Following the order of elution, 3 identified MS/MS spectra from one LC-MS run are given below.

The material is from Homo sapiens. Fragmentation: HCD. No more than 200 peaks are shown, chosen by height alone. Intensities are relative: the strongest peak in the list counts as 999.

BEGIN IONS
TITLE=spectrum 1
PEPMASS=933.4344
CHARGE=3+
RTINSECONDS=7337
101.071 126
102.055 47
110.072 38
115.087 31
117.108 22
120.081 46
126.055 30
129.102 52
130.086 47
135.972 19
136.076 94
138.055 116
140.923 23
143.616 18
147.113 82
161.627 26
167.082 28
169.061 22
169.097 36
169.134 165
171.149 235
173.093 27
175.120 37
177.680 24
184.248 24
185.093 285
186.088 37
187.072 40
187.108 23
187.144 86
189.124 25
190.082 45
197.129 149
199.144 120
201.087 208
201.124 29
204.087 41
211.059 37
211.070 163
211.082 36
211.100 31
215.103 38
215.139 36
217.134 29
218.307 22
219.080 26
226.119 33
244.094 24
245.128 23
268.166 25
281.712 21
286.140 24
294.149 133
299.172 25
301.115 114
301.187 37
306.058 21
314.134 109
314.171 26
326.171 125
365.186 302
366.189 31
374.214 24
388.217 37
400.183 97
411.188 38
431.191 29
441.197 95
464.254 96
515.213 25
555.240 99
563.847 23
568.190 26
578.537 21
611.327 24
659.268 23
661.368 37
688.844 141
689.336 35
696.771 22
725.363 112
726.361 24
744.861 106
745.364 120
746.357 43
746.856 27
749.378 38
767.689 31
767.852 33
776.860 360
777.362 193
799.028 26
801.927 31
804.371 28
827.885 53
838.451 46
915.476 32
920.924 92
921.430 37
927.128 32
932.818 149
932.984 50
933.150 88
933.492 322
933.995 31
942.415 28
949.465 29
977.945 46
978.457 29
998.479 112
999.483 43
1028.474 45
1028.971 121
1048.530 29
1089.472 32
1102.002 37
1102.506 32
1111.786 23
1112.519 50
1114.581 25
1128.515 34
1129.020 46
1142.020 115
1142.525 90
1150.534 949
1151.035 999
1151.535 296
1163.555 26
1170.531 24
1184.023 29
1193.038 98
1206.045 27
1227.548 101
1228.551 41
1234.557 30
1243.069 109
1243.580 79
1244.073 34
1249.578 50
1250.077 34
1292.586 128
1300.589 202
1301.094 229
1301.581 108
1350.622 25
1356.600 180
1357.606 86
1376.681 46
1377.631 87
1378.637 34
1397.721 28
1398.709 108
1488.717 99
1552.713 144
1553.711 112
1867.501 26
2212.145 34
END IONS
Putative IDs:
  VVDGQPFTNWYDNGSNQVAFGRGNR, 0.90
Modifications: none
Explained intensity: 38%
Bonds covered: 11 of 24
Matched peaks:
101.071	imm. Q
120.081	imm. F
136.076	imm. Y
171.149	a2
175.120	y1
199.144	b2
299.172	internal QVA
301.115	internal DGQ
314.171	b3
400.183	internal VDGQ
688.844	y13(2+)
725.363	b7-18
726.361	b7-18 isotope
746.357	y14(2+)
746.856	y14(2+) isotope
827.885	y15(2+)
920.924	y16(2+)
921.430	y16(2+) isotope
977.945	y17(2+)
1028.474	y18(2+)
1102.002	y19(2+)
1102.506	y19(2+) isotope
1142.020	y20-17(2+)
1142.525	y20-17(2+) isotope
1150.534	y20(2+)
1151.035	y20(2+) isotope
1151.535	y20(2+) 2nd isotope
1206.045	y21-17(2+)
1234.557	y22-17(2+)
1243.069	y22(2+)
1243.580	y22(2+) isotope
1244.073	y22(2+) 2nd isotope
1300.589	y23(2+)
1301.094	y23(2+) isotope
1376.681	y13

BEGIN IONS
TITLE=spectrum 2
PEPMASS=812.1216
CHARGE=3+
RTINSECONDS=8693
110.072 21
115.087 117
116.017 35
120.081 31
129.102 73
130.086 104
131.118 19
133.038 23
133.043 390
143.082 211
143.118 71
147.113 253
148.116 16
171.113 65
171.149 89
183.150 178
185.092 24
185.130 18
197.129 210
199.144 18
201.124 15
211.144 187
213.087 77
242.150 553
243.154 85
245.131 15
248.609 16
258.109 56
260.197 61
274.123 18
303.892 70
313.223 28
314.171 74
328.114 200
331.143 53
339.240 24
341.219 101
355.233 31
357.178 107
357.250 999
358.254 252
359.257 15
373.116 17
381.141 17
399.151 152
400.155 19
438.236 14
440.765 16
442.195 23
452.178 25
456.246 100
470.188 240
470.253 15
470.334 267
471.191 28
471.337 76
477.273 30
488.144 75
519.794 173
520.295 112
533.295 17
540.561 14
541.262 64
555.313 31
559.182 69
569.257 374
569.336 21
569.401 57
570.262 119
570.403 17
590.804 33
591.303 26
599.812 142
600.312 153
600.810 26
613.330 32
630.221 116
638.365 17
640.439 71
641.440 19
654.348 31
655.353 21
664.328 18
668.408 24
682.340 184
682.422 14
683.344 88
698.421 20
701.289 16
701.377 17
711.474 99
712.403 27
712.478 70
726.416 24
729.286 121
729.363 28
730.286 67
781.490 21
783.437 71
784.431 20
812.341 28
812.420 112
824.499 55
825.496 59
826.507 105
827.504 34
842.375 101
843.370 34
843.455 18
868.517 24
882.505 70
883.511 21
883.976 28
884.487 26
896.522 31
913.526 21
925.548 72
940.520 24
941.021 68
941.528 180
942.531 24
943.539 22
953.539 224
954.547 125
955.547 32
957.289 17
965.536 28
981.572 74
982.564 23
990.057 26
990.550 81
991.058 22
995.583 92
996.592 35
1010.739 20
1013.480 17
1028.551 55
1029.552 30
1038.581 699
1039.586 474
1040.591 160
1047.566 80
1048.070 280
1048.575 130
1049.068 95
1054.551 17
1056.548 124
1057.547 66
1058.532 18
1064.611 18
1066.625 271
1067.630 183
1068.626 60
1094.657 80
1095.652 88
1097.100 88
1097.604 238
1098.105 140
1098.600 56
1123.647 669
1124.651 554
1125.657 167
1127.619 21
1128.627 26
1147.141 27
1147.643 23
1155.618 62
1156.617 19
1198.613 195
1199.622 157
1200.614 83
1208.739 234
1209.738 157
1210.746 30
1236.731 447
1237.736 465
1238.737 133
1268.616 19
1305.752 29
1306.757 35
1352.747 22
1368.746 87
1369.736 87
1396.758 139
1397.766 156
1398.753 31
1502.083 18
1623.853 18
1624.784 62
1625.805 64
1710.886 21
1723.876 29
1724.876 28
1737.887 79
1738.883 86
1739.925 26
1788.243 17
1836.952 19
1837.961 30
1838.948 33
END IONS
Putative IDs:
  AAVVDVIRELGIC[Carbamidomethyl]PDDAAVIPIK, 0.99
Modifications: carbamidomethylation on C13
Explained intensity: 73%
Bonds covered: 21 of 22
Matched peaks:
115.087	a2
129.102	y1-18
130.086	y1-17
133.043	imm. C(cam)
143.082	b2
143.118	internal AV-28
147.113	y1
148.116	y1 isotope
171.113	internal AV
171.149	internal VV-28
183.150	internal IP-28
185.092	internal PD-28
199.144	internal VV
211.144	internal IP
213.087	internal PD
242.150	b3
243.154	b3 isotope
258.109	internal DAA
260.197	y2
274.123	internal IC[Carbamidomethyl]
313.223	a4
314.171	internal VVD
328.114	internal PDD
331.143	internal GIC[Carbamidomethyl]
339.240	y3-18
341.219	b4
355.233	internal AAVI
357.178	internal DAAV
357.250	y3
358.254	y3 isotope
359.257	y3 2nd isotope
373.116	internal C[Carbamidomethyl]PD
399.151	internal PDDA
400.155	internal PDDA isotope
438.236	b5-18
456.246	b5
470.188	internal PDDAA
470.334	y4
471.191	internal PDDAA isotope
471.337	y4 isotope
477.273	b9(2+)
488.144	internal C[Carbamidomethyl]PDD
519.794	y10(2+)
520.295	y10(2+) isotope
555.313	b6
569.257	internal PDDAAV
569.401	y5
570.262	internal PDDAAV isotope
570.403	y5 isotope
590.804	y11-18(2+)
591.303	y11-18(2+) isotope
599.812	y11(2+)
600.312	y11(2+) isotope
600.810	y11(2+) 2nd isotope
640.439	y6
641.440	y6 isotope
711.474	y7
712.478	y7 isotope
824.499	b8
825.496	b8 isotope
826.507	y8
827.504	y8 isotope
883.976	y16(2+)
925.548	a9
940.520	y17(2+)
941.528	y9
942.531	y9 isotope
943.539	y9 2nd isotope
953.539	b9
954.547	b9 isotope
955.547	b9 2nd isotope
990.057	y18(2+)
1038.581	y10
1039.586	y10 isotope
1040.591	y10 2nd isotope
1047.566	y19(2+)
1066.625	b10
1067.630	b10 isotope
1068.626	b10 2nd isotope
1095.652	a11
1097.100	y20(2+)
1123.647	b11
1124.651	b11 isotope
1125.657	b11 2nd isotope
1198.613	y11
1199.622	y11 isotope
1208.739	a12
1209.738	a12 isotope
1210.746	a12 2nd isotope
1236.731	b12
1237.736	b12 isotope
1238.737	b12 2nd isotope
1396.758	b13
1397.766	b13 isotope
1723.876	b16
1724.876	b16 isotope

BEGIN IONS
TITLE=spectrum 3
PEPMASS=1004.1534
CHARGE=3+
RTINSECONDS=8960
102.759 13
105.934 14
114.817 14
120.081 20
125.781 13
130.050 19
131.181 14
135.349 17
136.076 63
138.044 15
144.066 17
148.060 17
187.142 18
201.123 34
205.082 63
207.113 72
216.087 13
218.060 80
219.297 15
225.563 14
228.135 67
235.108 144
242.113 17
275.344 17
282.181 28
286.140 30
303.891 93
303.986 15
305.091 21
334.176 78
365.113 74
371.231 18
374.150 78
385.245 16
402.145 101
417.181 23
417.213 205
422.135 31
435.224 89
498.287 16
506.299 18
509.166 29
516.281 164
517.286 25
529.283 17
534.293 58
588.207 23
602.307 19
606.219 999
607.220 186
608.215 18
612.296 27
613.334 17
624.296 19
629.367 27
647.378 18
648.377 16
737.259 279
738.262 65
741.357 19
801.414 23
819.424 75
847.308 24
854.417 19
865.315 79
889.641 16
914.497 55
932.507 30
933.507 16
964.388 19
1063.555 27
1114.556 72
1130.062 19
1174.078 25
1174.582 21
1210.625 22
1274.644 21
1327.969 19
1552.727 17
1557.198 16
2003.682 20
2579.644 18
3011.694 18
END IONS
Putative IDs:
  AYVTVLGDIMGTALQNLDGLVQMPSGC[Carbamidomethyl]GE picked at isotope +1, 0.90
Modifications: carbamidomethylation on C27
Explained intensity: 80%
Bonds covered: 17 of 28
Matched peaks:
130.050	y1-18
136.076	imm. Y
148.060	y1
201.123	internal VT
205.082	y2
207.113	a2
218.060	internal GC[Carbamidomethyl]
228.135	internal NL
235.108	b2
242.113	internal PSG
286.140	internal LGD
305.091	internal SGC[Carbamidomethyl]
334.176	b3
365.113	y3
371.231	internal TVLG
402.145	internal PSGC[Carbamidomethyl]
417.181	internal GDIM
417.213	b4-18
422.135	y4
435.224	b4
506.299	a5
509.166	y5
516.281	b5-18
517.286	b5-18 isotope
534.293	b5
588.207	y6-18
606.219	y6
607.220	y6 isotope
629.367	b6-18
647.378	b6
648.377	b6 isotope
737.259	y7
738.262	y7 isotope
801.414	b8-18
819.424	b8
847.308	y8-18
865.315	y8
914.497	b9-18
932.507	b9
933.507	b9 isotope
964.388	y9
1063.555	b10
1274.644	b13-18